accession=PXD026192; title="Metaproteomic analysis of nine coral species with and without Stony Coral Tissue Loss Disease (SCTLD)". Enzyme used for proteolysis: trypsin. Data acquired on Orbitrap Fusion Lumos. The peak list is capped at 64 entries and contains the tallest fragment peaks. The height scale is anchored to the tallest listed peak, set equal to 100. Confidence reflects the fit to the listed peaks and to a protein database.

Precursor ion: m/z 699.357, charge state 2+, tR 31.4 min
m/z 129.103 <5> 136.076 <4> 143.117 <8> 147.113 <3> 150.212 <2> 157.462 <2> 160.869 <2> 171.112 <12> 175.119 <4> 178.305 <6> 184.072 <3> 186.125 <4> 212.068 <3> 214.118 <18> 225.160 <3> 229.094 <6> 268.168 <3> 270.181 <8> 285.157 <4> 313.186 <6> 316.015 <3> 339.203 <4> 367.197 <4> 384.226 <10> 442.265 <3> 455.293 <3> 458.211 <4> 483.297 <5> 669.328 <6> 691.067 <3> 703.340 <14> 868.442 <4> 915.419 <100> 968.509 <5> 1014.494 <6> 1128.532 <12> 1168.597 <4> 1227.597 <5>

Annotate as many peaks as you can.
175.119 y1 | 703.340 y6 | 915.419 y8 | 458.211 y8 2+ | 1014.494 y9 | 1128.532 y10 | 1227.597 y11 | 171.112 b2 | 270.181 b3 | 384.226 b4 | 483.297 b5 | 367.197 b4-NH3 | 143.117 a2 | 186.125 internal VN-CO | 214.118 internal VN | 313.186 internal VVN

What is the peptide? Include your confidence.
AVVNVPDTNSPER (99%)